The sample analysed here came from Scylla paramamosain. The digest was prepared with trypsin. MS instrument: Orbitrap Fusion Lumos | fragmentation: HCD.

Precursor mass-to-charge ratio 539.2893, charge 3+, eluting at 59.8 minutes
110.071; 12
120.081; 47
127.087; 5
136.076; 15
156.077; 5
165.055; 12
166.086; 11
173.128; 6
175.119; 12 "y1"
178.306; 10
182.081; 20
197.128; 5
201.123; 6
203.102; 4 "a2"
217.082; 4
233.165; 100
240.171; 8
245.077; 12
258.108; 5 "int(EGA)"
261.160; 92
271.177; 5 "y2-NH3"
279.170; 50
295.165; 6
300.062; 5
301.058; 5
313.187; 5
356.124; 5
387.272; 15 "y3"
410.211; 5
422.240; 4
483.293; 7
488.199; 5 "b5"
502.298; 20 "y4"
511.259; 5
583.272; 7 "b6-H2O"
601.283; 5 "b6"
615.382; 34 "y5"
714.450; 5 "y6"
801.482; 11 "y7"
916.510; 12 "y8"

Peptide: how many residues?
Residue count: 15.

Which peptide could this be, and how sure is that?
TEGAELVDSVLDVIR [firm, 99%]

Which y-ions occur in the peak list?
y1, y3, y4, y5, y6, y7 and y8.

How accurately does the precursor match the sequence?
The error is -0.2 ppm relative to the theoretical m/z of 539.2894.